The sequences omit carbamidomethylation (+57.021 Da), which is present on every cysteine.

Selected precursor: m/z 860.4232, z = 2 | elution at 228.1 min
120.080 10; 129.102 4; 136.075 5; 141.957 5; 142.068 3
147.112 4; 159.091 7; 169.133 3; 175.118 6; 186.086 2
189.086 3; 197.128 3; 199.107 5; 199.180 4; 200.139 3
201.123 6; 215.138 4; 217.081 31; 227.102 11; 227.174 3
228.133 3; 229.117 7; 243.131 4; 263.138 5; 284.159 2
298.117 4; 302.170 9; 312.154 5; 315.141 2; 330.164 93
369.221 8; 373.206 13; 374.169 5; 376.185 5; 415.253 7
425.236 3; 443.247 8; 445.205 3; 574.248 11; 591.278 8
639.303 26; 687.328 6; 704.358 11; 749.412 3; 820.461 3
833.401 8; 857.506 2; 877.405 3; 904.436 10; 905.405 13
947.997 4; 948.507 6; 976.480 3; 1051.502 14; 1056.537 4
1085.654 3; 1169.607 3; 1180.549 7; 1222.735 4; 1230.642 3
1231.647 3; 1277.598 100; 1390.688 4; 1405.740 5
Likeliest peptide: TDLLPEFAELW[+31.9898]PEK
Estimated confidence: very likely, 90%
Mods: dioxidation on W11
Chemical formula: C80H118N16O26
Monoisotopic mass: 1718.8403 Da
Intensity explained: 79%
Bonds covered: 11 of 13
Order taken from the database: T1-D2, P12-E13
Fragment assignments:
120.080 10 = Imm-F; 129.102 4 = y1-H2O; 136.075 5 = ?; 141.957 5 = ?; 142.068 3 = ?
147.112 4 = y1; 159.091 7 = Imm-W; 169.133 3 = ?; 175.118 6 = ?; 186.086 2 = ?
189.086 3 = a2; 197.128 3 = ?; 199.107 5 = int PE-CO; 199.180 4 = int LL-CO; 200.139 3 = ?
201.123 6 = int DL-CO; 215.138 4 = int EL-CO; 217.081 31 = b2; 227.102 11 = int PE; 227.174 3 = int LL
228.133 3 = ?; 229.117 7 = int DL; 243.131 4 = int EL; 263.138 5 = ?; 284.159 2 = ?
298.117 4 = ?; 302.170 9 = a3; 312.154 5 = b3-H2O; 315.141 2 = ?; 330.164 93 = b3
369.221 8 = ?; 373.206 13 = y3; 374.169 5 = int PEF; 376.185 5 = ?; 415.253 7 = a4
425.236 3 = b4-H2O; 443.247 8 = b4; 445.205 3 = int PEFA; 574.248 11 = y4-NH3; 591.278 8 = y4
639.303 26 = y10 2+; 687.328 6 = y5-NH3; 704.358 11 = y5; 749.412 3 = ?; 820.461 3 = ?
833.401 8 = y6; 857.506 2 = ?; 877.405 3 = ?; 904.436 10 = y7; 905.405 13 = ?
947.997 4 = ?; 948.507 6 = ?; 976.480 3 = ?; 1051.502 14 = y8; 1056.537 4 = ?
1085.654 3 = ?; 1169.607 3 = ?; 1180.549 7 = y9; 1222.735 4 = ?; 1230.642 3 = ?
1231.647 3 = ?; 1277.598 100 = y10; 1390.688 4 = y11; 1405.740 5 = ?

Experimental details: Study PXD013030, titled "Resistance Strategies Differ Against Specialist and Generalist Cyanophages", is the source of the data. Experimental condition: organism: Synechococcus; treatment: cyanophage infection. The proteins had been digested by trypsin. MS instrument: Q Exactive | fragmentation: HCD.